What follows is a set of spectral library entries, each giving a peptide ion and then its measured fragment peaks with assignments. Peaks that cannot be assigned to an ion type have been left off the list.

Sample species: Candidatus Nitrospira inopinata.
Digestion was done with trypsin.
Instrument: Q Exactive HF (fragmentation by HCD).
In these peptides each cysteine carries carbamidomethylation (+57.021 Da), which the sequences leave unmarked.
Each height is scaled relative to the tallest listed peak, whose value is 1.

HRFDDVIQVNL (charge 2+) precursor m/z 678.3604
101.072 0.474 [immonium Q]
110.072 0.192 [immonium H]
120.081 0.088 [immonium F]
132.102 0.056 [y1]
214.119 0.216 [VN internal]
228.135 0.177 [y2-H2O]
229.119 0.296 [y2-NH3]
242.150 0.209 [IQ internal]
246.145 0.300 [y2]
294.168 0.070 [b2]
336.149 0.380 [b5²⁺]
345.214 0.067 [y3]
385.683 0.417 [b6²⁺]
442.226 0.360 [b7²⁺]
455.263 0.065 [y4-H2O]
506.255 1.000 [b8²⁺]
555.790 0.117 [b9²⁺]
556.259 0.125 [b4]
671.291 0.579 [b5]
770.360 0.949 [b6]
855.449 0.228 [a7]
883.444 0.910 [b7]
983.509 0.151 [a8]
1011.503 0.712 [b8]
1082.577 0.263 [a9]
1110.573 0.139 [b9]
How sure: 99%

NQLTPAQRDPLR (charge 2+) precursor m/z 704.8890
101.072 0.017 [immonium Q]
112.087 0.019 [immonium R-NH3]
158.093 0.021 [y1-NH3]
175.119 0.331 [y1]
215.140 0.020 [LT internal]
226.083 0.047 [b2-NH3]
243.109 0.185 [b2]
356.193 0.047 [b3]
367.245 0.034 [y3-H2O]
368.230 0.035 [y3-NH3]
385.256 1.000 [y3]
440.212 0.018 [b4-NH3]
457.241 0.032 [b4]
476.770 0.030 [y8²⁺]
500.284 0.015 [y4]
568.285 0.020 [PAQRD internal]
695.888 0.078 [precursor-H2O²⁺]
696.375 0.155 [precursor-NH3²⁺]
909.491 0.016 [b8]
935.506 0.160 [y8-NH3]
952.533 0.113 [y8]
1007.493 0.044 [b9-NH3]
1024.518 0.774 [b9]
1036.557 0.037 [y9-NH3]
1149.643 0.028 [y10-NH3]
1206.659 0.041 [a11]
1234.659 0.051 [b11]
How sure: 99%

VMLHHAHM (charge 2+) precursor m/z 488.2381
72.082 0.674 [immonium V]
86.097 0.207 [immonium L/I]
104.054 0.312 [immonium M]
110.072 0.894 [immonium H]
150.059 0.132 [y1]
203.122 1.000 [a2]
209.104 0.215 [HA internal]
223.156 0.066 [LH-CO internal]
231.117 0.487 [b2]
251.151 0.149 [LH internal]
269.107 0.055 [y2-H2O]
275.126 0.202 [HH internal]
287.118 0.516 [y2]
316.641 0.370 [y5²⁺]
346.163 0.157 [HHA internal]
358.155 0.196 [y3]
373.182 0.269 [y6²⁺]
382.191 0.070 [MLH internal]
388.210 0.149 [LHH internal]
413.712 0.070 [b7²⁺]
438.703 0.200 [y7²⁺]
453.265 0.058 [a4]
459.247 0.116 [LHHA internal]
477.204 0.078 [y4-H2O]
481.260 0.055 [b4]
483.222 0.074 [HHAH internal]
495.214 0.355 [y4]
519.252 0.045 [MLHH internal]
632.274 0.309 [y5]
689.357 0.126 [b6]
745.358 0.245 [y6]
876.399 0.078 [y7]
How sure: 99%

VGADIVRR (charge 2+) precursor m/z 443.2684
72.082 1.000 [immonium V]
86.097 0.247 [immonium L/I]
112.088 0.164 [immonium R-NH3]
129.103 0.116 [a2]
157.098 0.253 [b2]
157.108 0.035 [y1-H2O]
158.093 0.057 [y1-NH3]
175.119 0.732 [y1]
228.135 0.044 [b3]
272.190 0.684 [y4²⁺]
314.196 0.037 [y2-NH3]
321.191 0.030 [y5-NH3²⁺]
329.704 0.076 [y5²⁺]
343.162 0.089 [b4]
365.222 0.109 [y6²⁺]
393.733 0.327 [y7²⁺]
430.289 0.057 [y3]
434.262 0.040 [precursor-H2O²⁺]
456.249 0.040 [b5]
526.347 0.059 [y4-NH3]
543.374 0.055 [y4]
641.376 0.064 [y5-NH3]
658.401 0.032 [y5]
711.419 0.070 [b7]
712.412 0.067 [y6-NH3]
769.432 0.167 [y7-NH3]
786.459 0.054 [y7]
How sure: 99%

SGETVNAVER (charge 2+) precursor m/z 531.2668
84.045 0.085 [immonium E-H2O]
102.056 0.380 [immonium E]
112.088 0.068 [immonium R-NH3]
117.066 0.175 [a2]
145.061 0.428 [b2]
173.129 0.110 [TV-CO internal]
175.119 0.440 [y1]
187.072 0.128 [GE internal]
201.124 0.044 [TV internal]
213.087 0.116 [ET-H2O internal]
231.098 0.103 [ET internal]
246.109 0.056 [a3]
256.093 0.060 [b3-H2O]
270.109 0.063 [GET-H2O internal]
274.104 0.241 [b3]
285.156 0.049 [VNA internal]
288.120 0.050 [GET internal]
304.162 0.154 [y2]
357.141 0.215 [b4-H2O]
375.152 0.106 [b4]
386.202 0.040 [y3-NH3]
403.231 0.169 [y3]
456.210 0.078 [b5-H2O]
474.268 0.281 [y4]
522.261 0.062 [precursor-H2O²⁺]
571.285 0.100 [y5-NH3]
588.311 1.000 [y5]
687.379 0.528 [y6]
788.427 0.629 [y7]
917.472 0.067 [y8]
How sure: 99%

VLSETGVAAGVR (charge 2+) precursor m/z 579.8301
86.097 0.526 [immonium L/I]
102.056 0.040 [immonium E]
112.087 0.036 [immonium R-NH3]
158.093 0.061 [y1-NH3]
173.129 0.031 [LS-CO internal]
175.119 0.455 [y1]
185.165 0.915 [a2]
189.087 0.071 [SE-CO internal]
201.124 0.072 [LS internal]
213.160 0.401 [b2]
217.082 0.127 [SE internal]
257.161 0.083 [y2-NH3]
282.182 0.052 [b3-H2O]
300.119 0.034 [SET-H2O internal]
300.193 0.079 [b3]
318.130 0.037 [SET internal]
331.210 0.065 [y3]
402.247 0.090 [y4]
464.748 0.059 [y10-H2O²⁺]
473.284 0.253 [y5]
572.353 0.097 [y6]
629.375 0.376 [y7]
730.422 0.457 [y8]
841.453 0.032 [y9-H2O]
859.465 0.168 [y9]
928.485 0.079 [y10-H2O]
946.497 1.000 [y10]
1059.583 0.064 [y11]
How sure: 99%